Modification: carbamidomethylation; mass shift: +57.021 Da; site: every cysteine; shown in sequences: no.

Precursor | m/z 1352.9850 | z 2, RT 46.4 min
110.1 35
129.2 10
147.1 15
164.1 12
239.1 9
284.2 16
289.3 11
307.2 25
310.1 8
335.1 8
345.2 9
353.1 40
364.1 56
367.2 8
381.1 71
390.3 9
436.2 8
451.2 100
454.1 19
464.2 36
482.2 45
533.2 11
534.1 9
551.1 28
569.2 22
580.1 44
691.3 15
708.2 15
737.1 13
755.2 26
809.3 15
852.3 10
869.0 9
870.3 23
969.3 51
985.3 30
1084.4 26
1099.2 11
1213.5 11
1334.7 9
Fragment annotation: y1 (147.1), y2 (307.2), y3 (364.1), y4 (451.2), y5 (580.1), y6 (708.2), y7 (809.3), y8 (969.3), y9 (1084.4), y10 (1213.5), b10 (1099.2), b15(2+) (869.0), y1-H2O (129.2), y6-NH3 (691.3), b5-NH3 (464.2), b6-NH3 (551.1), b8-NH3 (852.3), imm. H (110.1)
Suggested sequence: NGAHTSWDDDDDYEDCTQESGCK, 99%
PTMs: only the fixed ones; Chemical formula: C106H149N31O49S2; Monoisotopic mass: 2703.9562 Da; Precursor mass error: -0.3 ppm; Intensity explained: 55%; Backbone bonds with an ion: 11 of 22; Observed mass: 2703.955 Da

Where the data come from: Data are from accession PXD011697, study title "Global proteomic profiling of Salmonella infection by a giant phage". Sampled organism(s): Salmonella phage SPN3US. Sample details: material: cells; medium: M9CA medium with glucose. Digestion of the proteins employed trypsin. Data were collected on Orbitrap Fusion Lumos. Fragments were measured at unit resolution, so match them within 0.5 m/z.